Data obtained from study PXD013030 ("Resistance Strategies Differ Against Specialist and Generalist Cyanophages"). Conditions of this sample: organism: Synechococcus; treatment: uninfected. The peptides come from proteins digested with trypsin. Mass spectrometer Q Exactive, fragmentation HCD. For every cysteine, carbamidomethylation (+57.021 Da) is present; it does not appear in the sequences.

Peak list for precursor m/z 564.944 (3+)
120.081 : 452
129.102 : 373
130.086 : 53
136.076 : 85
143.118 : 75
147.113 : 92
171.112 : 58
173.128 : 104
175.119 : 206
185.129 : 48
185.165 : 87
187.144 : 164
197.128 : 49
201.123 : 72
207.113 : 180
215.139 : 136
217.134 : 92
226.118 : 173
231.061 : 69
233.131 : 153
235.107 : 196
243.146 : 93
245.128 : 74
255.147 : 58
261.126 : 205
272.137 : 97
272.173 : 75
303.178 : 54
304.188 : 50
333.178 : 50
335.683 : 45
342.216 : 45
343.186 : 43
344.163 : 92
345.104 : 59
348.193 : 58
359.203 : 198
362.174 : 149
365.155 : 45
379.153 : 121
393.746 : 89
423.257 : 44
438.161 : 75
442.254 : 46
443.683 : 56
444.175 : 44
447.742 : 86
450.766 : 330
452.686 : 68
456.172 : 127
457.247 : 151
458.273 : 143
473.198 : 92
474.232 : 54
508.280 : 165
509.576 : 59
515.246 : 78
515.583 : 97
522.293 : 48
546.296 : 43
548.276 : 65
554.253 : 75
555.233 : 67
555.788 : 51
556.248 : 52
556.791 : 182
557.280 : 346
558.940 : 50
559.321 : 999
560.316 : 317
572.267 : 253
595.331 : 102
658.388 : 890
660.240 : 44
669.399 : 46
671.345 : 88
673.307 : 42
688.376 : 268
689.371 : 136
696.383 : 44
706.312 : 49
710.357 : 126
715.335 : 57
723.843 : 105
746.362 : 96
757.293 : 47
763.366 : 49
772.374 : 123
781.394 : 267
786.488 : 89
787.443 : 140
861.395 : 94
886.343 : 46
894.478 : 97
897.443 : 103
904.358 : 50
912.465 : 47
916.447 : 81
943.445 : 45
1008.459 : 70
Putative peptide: RN(deam)GKVEFDGNLEGEK, probability 0.40
What each peak is:
y1	147.113
y3	333.178
y7	746.362
y8	861.395
y9	1008.459
b2	272.137
b4	457.247
b6++	343.186
b8++	474.232
y1-H2O	129.102
y1-NH3	130.086
y6-H2O	671.345
precursor-H2O+++	558.940
imm. F	120.081